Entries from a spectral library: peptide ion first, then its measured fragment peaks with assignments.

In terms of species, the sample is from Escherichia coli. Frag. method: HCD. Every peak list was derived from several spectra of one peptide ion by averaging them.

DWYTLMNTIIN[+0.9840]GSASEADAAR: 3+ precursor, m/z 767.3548
> 159.0915 108 "immonium W"
> 169.1335 48
> 173.0921 115
> 175.1191 223 "y1"
> 183.1130 33
> 185.1286 36
> 187.0868 115
> 187.1442 99
> 197.1285 61
> 198.0873 75
> 199.1805 71 "int II-28"
> 201.1234 78 "int IN[+0.9840]-28"
> 217.0819 51 "int SE"
> 227.1753 52 "int II"
> 228.1343 66
> 229.1179 76 "int IN[+0.9840]"
> 242.0769 64
> 243.1339 84
> 246.0908 55 "int MN"
> 246.1562 65 "y2"
> 265.1181 57 "int YT"
> 274.1186 663 "a2"
> 284.1023 200 "b2-18"
> 302.1133 797 "b2"
> 311.1715 65 "int NTI-18"
> 313.1147 57
> 317.1929 356 "y3"
> 329.1271 80 "int MNT-18"
> 329.1824 64 "int NTI"
> 347.1381 89 "int MNT"
> 360.1932 80
> 432.2210 158 "y4"
> 442.2117 92
> 465.1767 130 "b3"
> 503.2572 362 "y5"
> 548.2136 238 "b4-18"
> 555.2926 52
> 566.2245 145 "b4"
> 632.2994 249 "y6"
> 656.3458 54
> 661.2975 240 "b5-18"
> 679.3098 122 "b5"
> 719.3313 776 "y7"
> 790.3687 381 "y8"
> 810.3491 87 "b6"
> 877.3994 257 "y9"
> 934.4210 558 "y10"
> 1007.4271 159 "b8-18"
> 1025.4402 140 "b8"
> 1031.4369 145 "y11-18"
> 1049.4493 999 "y11"
> 1144.5227 163 "y12-18"
> 1162.5343 757 "y12"
> 1275.6191 77 "y13"
Assignment confidence: 0.99

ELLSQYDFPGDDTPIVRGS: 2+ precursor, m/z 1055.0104
> 173.1289 43 "int LS-28"
> 183.1499 111 "int PI-28"
> 197.1291 74
> 198.0881 56 "int SQ-18"
> 201.1243 64 "int LS"
> 211.1446 100 "int PI"
> 212.1052 38
> 215.1398 249 "a2"
> 216.0991 190 "int SQ"
> 225.1235 69 "b2-18"
> 229.1557 89
> 230.1146 110
> 243.1352 377 "b2"
> 244.1329 118
> 263.1393 35
> 284.1261 126
> 294.1813 61 "int TPI-18"
> 310.2139 50 "int PIV"
> 312.1926 62 "int TPI"
> 319.1730 155 "y3"
> 338.2082 119 "b3-18"
> 344.1839 86
> 356.2186 74 "b3"
> 397.2101 166
> 407.1563 67 "int QYD"
> 418.2431 95 "y4"
> 423.2268 51
> 425.2410 73 "b4-18"
> 428.2164 57
> 441.2368 314
> 443.2528 50 "b4"
> 494.1881 113 "int SQYD"
> 496.2811 163
> 526.3237 74
> 536.3054 59
> 553.3041 41 "b5-18"
> 554.3216 370
> 579.3109 42
> 597.3224 38
> 625.3228 127
> 628.3811 208 "y6"
> 708.3575 112
> 716.3612 57 "b6-18"
> 726.3691 278
> 729.4276 279 "y7"
> 740.3861 156
> 811.4554 72
> 821.4352 68
> 839.4539 346
> 844.4497 112 "y8"
> 951.4786 46
> 969.5036 135
> 1016.5004 119 "y10"
> 1096.5417 59 "y11-17"
> 1113.5581 999 "y11"
> 1260.6289 273 "y12"
> 1261.6302 302 "y12 13C"
> 1375.6520 210 "y13"
> 1376.6591 269 "y13 13C"
> 1510.8303 92
> 1533.7347 87
> 1538.7126 193 "y14"
> 1539.7170 337 "y14 13C"
> 1754.8055 154
Assignment confidence: 0.99

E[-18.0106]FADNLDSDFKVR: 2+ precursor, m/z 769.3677
> 110.0718 137
> 120.0815 415 "immonium F"
> 129.1029 240
> 136.0763 167
> 147.1131 108
> 159.0774 51 "int AD-28"
> 175.1198 551 "y1"
> 187.0720 129 "int AD"
> 200.1402 136 "int NL-28"
> 201.1238 96
> 228.1354 95 "int NL"
> 230.0782 176 "int DN"
> 231.1140 222 "a2"
> 256.0939 60
> 259.1089 135 "b2"
> 274.1887 349 "y2"
> 283.1050 136
> 284.0878 62
> 301.1157 230 "int ADN"
> 302.1512 138 "a3"
> 330.1458 258 "b3"
> 369.1773 67
> 399.1673 144
> 402.2832 141 "y3"
> 445.1733 218 "b4"
> 514.1952 168
> 541.2046 50 "b5-18"
> 549.3532 384 "y4"
> 559.2163 182 "b5"
> 560.2114 63 "b5 13C"
> 664.3792 143 "y5"
> 672.3007 213 "b6"
> 751.4134 583 "y6"
> 848.4273 110 "y7-18"
> 849.4189 87 "y7-17"
> 866.4398 999 "y7"
> 979.5240 340 "y8"
> 1076.5397 85 "y9-17"
> 1093.5635 190 "y9"
> 1191.5773 122 "y10-17"
> 1208.5955 77 "y10"
Assignment confidence: 0.99

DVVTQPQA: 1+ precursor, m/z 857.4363
> 183.1129 26 "int VT-18"
> 187.1075 58 "a2"
> 198.1238 18
> 200.1024 30 "y2-18"
> 201.0872 24
> 201.1227 40 "int VT"
> 215.1025 281 "b2"
> 218.1134 59 "y2"
> 230.1132 53 "int TQ"
> 269.1495 25
> 298.1388 69
> 311.1716 31 "int VTQ-18"
> 314.1705 196 "b3"
> 315.1660 999 "y3"
> 329.1808 50 "int VTQ"
> 397.2076 108 "b4-18"
> 415.2177 76 "b4"
> 425.2143 27 "y4-18"
> 426.1984 33 "y4-17"
> 432.2459 20
> 443.2237 29 "y4"
> 444.2077 19
> 525.2668 59 "b5-18"
> 527.2474 26 "y5-17"
> 543.2793 40 "b5"
> 544.2742 17 "y5"
Assignment confidence: 0.99

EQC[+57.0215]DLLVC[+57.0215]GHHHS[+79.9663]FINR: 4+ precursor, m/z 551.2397
> 165.1023 450
> 175.1190 373 "y1"
> 185.0558 128
> 185.1649 195
> 195.0765 158
> 199.1805 119
> 201.1234 378 "int DL-28"
> 212.1029 213
> 222.0870 105
> 223.0716 126
> 225.0427 92
> 226.1187 105
> 229.1184 215 "int DL"
> 230.0594 142
> 239.0948 279
> 240.0976 632 "b2-18"
> 261.1560 174 "int FI"
> 275.1249 119 "int HH"
> 276.0649 693 "int C[+57.0215]D"
> 289.1618 147 "y2"
> 308.1063 225
> 355.1182 133 "int C[+57.0215]GH"
> 361.1143 105
> 370.1223 101
> 383.1018 114
> 387.0968 145
> 389.1488 450 "int C[+57.0215]DL"
> 400.1283 112 "b3-18"
> 402.2459 126 "y3"
> 407.1195 130
> 424.1462 96
> 446.7305 206 "y7-98^2+"
> 464.1827 94
> 492.1770 111 "int C[+57.0215]GHH"
> 498.1282 301
> 515.1557 309 "b4-18"
> 515.2599 149 "y8-98^2+"
> 526.2520 102
> 543.7711 221 "y9-98^2+"
> 549.3141 214 "y4"
> 591.2452 95
> 592.7593 113 "y9^2+"
> 614.7810 137
> 615.2750 232
> 618.3355 422 "y5-98"
> 622.3308 99
> 623.7860 999 "y10-98^2+"
> 632.7918 121
> 646.2495 119 "b5"
> 657.3563 275
> 664.3156 87
> 664.8145 94
> 672.7738 246 "y10^2+"
> 673.3224 881 "y11-98^2+"
> 682.3257 135
> 722.3075 241 "y11^2+"
> 723.3683 336
> 729.8623 439 "y12-98^2+"
> 755.3953 701 "y6-98"
> 778.8504 93 "y12^2+"
> 786.4044 146 "y13-98^2+"
> 794.4040 689
> 892.4544 351 "y7-98"
> 954.4355 178
Assignment confidence: 0.99